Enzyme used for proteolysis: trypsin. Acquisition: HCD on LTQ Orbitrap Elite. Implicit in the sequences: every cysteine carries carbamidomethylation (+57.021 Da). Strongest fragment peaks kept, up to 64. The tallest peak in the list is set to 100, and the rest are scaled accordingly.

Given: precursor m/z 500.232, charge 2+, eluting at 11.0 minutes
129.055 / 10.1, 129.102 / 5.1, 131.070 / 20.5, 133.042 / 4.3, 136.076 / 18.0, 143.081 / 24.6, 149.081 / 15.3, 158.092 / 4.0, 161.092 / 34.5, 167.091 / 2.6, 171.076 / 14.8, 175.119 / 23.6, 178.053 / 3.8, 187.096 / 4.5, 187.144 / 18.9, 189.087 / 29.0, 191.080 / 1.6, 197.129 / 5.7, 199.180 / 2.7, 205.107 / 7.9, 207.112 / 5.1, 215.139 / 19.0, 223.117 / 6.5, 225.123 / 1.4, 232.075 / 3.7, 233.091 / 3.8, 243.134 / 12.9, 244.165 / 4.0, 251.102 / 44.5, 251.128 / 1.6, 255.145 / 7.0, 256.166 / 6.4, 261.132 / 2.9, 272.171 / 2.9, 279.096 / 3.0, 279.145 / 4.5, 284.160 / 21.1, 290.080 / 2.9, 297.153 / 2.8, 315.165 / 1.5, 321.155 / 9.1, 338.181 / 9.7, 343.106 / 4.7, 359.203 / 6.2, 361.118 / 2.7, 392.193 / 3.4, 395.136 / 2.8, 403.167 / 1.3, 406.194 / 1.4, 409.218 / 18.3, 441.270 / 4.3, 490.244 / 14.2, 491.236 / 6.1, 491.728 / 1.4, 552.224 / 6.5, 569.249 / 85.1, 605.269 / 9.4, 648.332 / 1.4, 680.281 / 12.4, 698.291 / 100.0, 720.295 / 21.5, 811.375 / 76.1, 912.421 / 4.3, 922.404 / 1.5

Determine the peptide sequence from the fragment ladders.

The 2+ precursor ion, m/z 500.232, has neutral mass 998.449 Da.

y series read C-terminus first; origin at water plus a proton (19.018):
y1 175.119: +156.101 = R
y2 338.181: +163.062 = Y
y3 409.218: +71.037 = A
y4 569.249: +160.031 = C(+57.02)
y5 698.291: +129.042 = E
y6 811.375: +113.084 = L/I
y7 912.421: +101.046 = T
Interval from the last y ion to the full peptide (MH+): 87.04 = S

Peptide matched to the spectrum: STLECAYR, computed mass 998.449 Da. The masses do not tell L from I, so that choice is not read from the ladders.

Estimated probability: 99%
Fragment assignments: y1+ at 175.119, y2+ at 338.181, y3+ at 409.218, y4+ at 569.249, y5+ at 698.291, y6+ at 811.375, y6++ at 406.194, y7+ at 912.421, b2+ at 189.087, y1-NH3+ at 158.092, y2-NH3+ at 321.155, y3-NH3+ at 392.193, y4-NH3+ at 552.224, y5-H2O+ at 680.281, b2-H2O+ at 171.076, b3-H2O+ at 284.160, a2+ at 161.092, internal TL-CO at 187.144, internal TL-H2O at 197.129, internal TL at 215.139, internal LE-H2O at 225.123, internal CA at 232.075, internal LE at 243.134, internal EC at 290.080, internal ECA-H2O at 343.106, internal ECA at 361.118, internal CAY at 395.136, internal LEC at 403.167, immonium C(cam) at 133.042, immonium Y at 136.076